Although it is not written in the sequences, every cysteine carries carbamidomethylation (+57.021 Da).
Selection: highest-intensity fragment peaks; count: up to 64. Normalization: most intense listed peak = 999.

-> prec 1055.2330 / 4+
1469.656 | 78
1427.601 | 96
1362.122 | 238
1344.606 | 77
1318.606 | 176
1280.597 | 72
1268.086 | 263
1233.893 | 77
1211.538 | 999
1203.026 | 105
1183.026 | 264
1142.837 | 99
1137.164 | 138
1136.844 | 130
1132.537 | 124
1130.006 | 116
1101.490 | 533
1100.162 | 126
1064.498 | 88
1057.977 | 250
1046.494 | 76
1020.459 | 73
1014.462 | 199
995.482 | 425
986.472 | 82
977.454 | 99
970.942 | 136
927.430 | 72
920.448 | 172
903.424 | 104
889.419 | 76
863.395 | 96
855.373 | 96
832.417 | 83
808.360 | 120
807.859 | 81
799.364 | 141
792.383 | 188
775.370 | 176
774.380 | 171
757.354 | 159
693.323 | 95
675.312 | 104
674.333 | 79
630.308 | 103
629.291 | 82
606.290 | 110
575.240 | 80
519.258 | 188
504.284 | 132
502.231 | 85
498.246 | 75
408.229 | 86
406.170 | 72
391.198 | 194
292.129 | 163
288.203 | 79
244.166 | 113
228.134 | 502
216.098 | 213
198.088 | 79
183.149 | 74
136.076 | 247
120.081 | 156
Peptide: LNYQSSVQGSSQSQSTLGYSSSSQQSSQYHPSHQAHRY isolated at M+1
ID confidence: 90%
Formula: C176H262N56O66
Calculated monoisotopic mass: 4215.8867 Da
Matched intensity: 74%
Taxon: Homo sapiens
Observed mass: 4216.903 Da (M+1 peak)
Residues the ladder does not order: L1-N2, S11-Q12, S13-Q14, S26-Y29, P31-H33, Q34-Y38
Marked peaks: {"136.076": "imm. Y", "198.088": "internal QS-H2O", "216.098": "internal QS", "228.134": "b2", "292.129": "internal YQ", "391.198": "b3", "406.170": "internal NYQ", "498.246": "y8++", "502.231": "b4-NH3", "519.258": "b4", "606.290": "b5", "674.333": "y5", "675.312": "b6-H2O", "693.323": "b6", "774.380": "b7-H2O", "775.370": "b7-NH3", "792.383": "b7", "799.364": "y13++", "863.395": "y14++", "903.424": "b8-NH3", "920.448": "b8", "927.430": "y15++", "970.942": "y16++", "977.454": "b9", "995.482": "y8", "1014.462": "y17++", "1046.494": "b10-H2O", "1057.977": "y18++", "1064.498": "b10", "1101.490": "y19++", "1132.537": "y9", "1183.026": "y20++", "1203.026": "y21-NH3++", "1211.538": "y21++", "1268.086": "y22++", "1318.606": "y23++", "1362.122": "y24++", "1469.656": "y26++"}

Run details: The analysed material came from Homo sapiens. Tandem mass spectra were obtained by HCD.